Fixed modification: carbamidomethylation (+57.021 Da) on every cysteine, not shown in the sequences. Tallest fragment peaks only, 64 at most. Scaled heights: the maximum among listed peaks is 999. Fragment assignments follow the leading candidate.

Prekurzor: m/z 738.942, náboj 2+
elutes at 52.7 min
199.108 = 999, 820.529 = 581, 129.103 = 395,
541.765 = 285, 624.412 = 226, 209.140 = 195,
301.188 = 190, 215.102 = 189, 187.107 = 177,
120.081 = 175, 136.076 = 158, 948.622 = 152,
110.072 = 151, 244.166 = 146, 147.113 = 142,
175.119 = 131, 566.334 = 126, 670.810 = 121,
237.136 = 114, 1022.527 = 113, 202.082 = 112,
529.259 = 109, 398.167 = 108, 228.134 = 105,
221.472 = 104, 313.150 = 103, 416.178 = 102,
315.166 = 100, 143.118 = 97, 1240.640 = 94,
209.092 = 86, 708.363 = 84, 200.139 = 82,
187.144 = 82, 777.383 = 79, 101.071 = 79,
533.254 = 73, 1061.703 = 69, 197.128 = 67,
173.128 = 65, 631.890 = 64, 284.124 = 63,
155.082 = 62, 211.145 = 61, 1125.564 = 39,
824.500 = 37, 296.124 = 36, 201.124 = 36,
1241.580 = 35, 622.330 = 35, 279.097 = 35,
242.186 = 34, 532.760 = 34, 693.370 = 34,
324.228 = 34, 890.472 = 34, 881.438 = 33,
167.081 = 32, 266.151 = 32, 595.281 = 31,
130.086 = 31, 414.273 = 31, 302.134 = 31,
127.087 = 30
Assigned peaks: 147.11 y1; 244.17 y2; 301.19 y3; 414.27 y4; 624.41 y6; 820.53 y8; 948.62 y9; 1061.70 y10; 631.89 y12²⁺; 215.10 b2; 302.13 b3; 416.18 b4; 529.26 b5; 129.10 y1-H2O; 130.09 y1-NH3; 284.12 b3-H2O; 398.17 b4-H2O; 187.11 a2; 315.17 internal SNL; 324.23 internal PLI
Peptide: N(+0.98)VSNLKPVPLIGPK
Posterior probability: 99%
PTMs: deamidation on N1
Elemental formula: C68H117N17O19
Monoisotopic mass: 1475.8712 Da
Intensity explained: 39%
Bonds covered: 10 of 13
Neutral mass: 1475.869 Da

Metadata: The sample analysed here came from Homo sapiens. Experimental condition: material: liver tissue; method: LC-MS/MS, Q Exactive HF. The proteins were cleaved with trypsin. How were the ions fragmented? By HCD.